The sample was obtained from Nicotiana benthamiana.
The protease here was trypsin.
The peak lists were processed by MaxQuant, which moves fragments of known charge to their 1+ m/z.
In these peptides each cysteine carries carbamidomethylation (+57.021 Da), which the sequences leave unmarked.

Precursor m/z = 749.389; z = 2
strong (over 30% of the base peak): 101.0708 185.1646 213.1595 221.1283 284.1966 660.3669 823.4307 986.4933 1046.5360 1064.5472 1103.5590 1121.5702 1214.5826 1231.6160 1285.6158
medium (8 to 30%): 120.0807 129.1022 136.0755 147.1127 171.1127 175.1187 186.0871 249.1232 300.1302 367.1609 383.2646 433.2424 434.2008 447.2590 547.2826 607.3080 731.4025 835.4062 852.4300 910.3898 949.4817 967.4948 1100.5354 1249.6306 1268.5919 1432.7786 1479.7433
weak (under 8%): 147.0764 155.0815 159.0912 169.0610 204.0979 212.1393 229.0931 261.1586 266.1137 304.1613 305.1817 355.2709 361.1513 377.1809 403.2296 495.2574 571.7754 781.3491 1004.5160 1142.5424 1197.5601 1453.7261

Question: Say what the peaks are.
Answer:
y1 147.1127
y3 305.1817
y4 433.2424
y5 547.2826
y6 660.3669
y7 823.4307
y8 986.4933
y9 1100.5354
y10 1214.5826
y11 1285.6158
b2 213.1595
b3 284.1966
y1-H2O 129.1022
y10-NH3 1197.5601
y11-NH3 1268.5919
b5-NH3 495.2574
a2 185.1646
int ANN 300.1302
immonium Q 101.0708
immonium Y 136.0755

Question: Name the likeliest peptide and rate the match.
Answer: LVANNYYLNQSAK - 0.99

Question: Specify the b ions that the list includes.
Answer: b2 and b3.

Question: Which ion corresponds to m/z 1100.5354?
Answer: The ion at m/z 1100.5354 is y9, corresponding to the last 9 residues (NYYLNQSAK), charge 1+.